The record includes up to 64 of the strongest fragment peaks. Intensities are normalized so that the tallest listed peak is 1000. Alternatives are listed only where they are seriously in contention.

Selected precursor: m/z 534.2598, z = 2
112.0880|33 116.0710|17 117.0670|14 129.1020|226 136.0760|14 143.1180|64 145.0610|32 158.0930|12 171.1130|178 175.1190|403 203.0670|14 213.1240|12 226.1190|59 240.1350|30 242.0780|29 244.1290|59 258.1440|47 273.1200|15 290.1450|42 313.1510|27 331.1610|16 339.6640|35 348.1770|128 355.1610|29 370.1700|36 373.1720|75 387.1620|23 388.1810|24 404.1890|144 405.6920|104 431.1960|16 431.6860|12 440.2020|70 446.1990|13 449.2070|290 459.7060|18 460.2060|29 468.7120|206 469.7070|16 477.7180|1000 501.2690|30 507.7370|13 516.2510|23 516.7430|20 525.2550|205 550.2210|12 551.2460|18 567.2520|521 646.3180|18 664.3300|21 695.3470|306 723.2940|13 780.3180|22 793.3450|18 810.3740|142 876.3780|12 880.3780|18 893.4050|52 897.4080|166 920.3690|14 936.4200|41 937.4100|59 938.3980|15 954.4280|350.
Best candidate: IGSDKYNDR, 99%
Mods: none
Monoisotopic mass: 1066.5043 Da
Mass error: +0.7 ppm
Intensity explained: 89%
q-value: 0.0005
Protein match: OmpA family protein (C7S16_1638, A0AAW9CX88)
Location: 141-149
Organism: Burkholderia thailandensis
Observed mass: 1066.505 Da
Interpreted peaks:
| m/z | ion |
|---|---|
| 112.09 | R-NH3 immonium |
| 117.07 | int GS-CO |
| 136.08 | Y immonium |
| 143.12 | a_2 |
| 145.06 | int GS |
| 158.09 | y_1-NH3 |
| 171.11 | b_2 |
| 175.12 | y_1 |
| 203.07 | int SD |
| 240.14 | b_3-H2O |
| 244.13 | int DK |
| 258.14 | b_3 |
| 273.12 | y_2-NH3 |
| 290.15 | y_2 |
| 313.15 | int SDK-H2O |
| 331.16 | int SDK |
| 339.66 | y_5-NH3 2+ |
| 348.18 | y_5 2+ |
| 355.16 | b_4-H2O |
| 373.17 | b_4 |
| 387.16 | y_3-NH3 |
| 388.18 | int GSDK |
| 404.19 | y_3 |
| 405.69 | y_6 2+ |
| 440.20 | y_7-H2O 2+ |
| 449.21 | y_7 2+ |
| 468.71 | y_8-H2O 2+ |
| 477.72 | y_8 2+ |
| 501.27 | b_5 |
| 525.26 | precursor-H2O 2+ |
| 550.22 | y_4-NH3 |
| 567.25 | y_4 |
| 646.32 | b_6-H2O |
| 664.33 | b_6 |
| 695.35 | y_5 |
| 793.35 | y_6-NH3 |
| 810.37 | y_6 |
| 876.38 | b_8-NH3 |
| 880.38 | y_7-NH3 |
| 893.41 | b_8 |
| 897.41 | y_7 |
| 936.42 | y_8-H2O |
| 937.41 | y_8-NH3 |
| 954.43 | y_8 |

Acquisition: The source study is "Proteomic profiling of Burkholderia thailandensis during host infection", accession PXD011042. The study's record names Homo sapiens and Burkholderia thailandensis. Sample details: extract: total lysate (input); fraction: gel band 9. Proteins were proteolysed with trypsin. The data come from Q Exactive.